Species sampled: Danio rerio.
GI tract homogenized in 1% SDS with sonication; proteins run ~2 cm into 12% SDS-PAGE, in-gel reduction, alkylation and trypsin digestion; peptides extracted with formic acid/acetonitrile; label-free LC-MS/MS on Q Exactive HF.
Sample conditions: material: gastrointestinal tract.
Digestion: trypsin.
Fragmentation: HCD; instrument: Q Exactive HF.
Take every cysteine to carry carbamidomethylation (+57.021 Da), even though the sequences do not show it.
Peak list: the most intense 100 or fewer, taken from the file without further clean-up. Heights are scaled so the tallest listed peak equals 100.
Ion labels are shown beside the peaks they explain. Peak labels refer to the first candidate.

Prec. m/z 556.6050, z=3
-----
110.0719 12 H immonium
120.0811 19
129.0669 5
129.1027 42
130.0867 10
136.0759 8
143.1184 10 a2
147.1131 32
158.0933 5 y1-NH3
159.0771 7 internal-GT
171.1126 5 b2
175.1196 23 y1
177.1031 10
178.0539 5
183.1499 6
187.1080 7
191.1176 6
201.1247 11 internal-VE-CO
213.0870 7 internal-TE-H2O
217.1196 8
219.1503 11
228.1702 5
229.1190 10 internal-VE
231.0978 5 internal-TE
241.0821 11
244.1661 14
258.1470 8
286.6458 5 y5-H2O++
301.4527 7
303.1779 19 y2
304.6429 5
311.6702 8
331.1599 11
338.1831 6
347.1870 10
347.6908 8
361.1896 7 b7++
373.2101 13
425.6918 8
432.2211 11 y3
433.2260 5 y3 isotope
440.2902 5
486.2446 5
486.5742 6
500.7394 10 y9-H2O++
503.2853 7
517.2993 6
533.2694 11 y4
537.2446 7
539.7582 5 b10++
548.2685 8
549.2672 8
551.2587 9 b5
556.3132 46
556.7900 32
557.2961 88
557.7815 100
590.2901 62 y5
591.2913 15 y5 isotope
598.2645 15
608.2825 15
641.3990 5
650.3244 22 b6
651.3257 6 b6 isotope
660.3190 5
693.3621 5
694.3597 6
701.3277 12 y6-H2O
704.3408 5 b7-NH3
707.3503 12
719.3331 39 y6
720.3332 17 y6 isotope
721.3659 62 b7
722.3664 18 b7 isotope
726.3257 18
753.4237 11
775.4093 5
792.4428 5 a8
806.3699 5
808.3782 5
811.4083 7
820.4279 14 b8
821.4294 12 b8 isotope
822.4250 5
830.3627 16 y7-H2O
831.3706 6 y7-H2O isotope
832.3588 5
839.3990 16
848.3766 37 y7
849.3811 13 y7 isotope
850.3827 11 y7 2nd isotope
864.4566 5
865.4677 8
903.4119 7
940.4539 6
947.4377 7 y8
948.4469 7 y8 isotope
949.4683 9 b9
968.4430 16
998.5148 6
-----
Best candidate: LGEHNVAVEEGTEQR
Posterior probability: 99%
Alternative assignments: none in contention
Modified residues: none
Molecular formula: C68H110N22O27
Mass error: +1.3 ppm
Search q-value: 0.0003
Observed mass: 1666.793 Da
Peptide ends: one end was not made by the enzyme
Residues the ladder does not order: L1-G2, E3-N5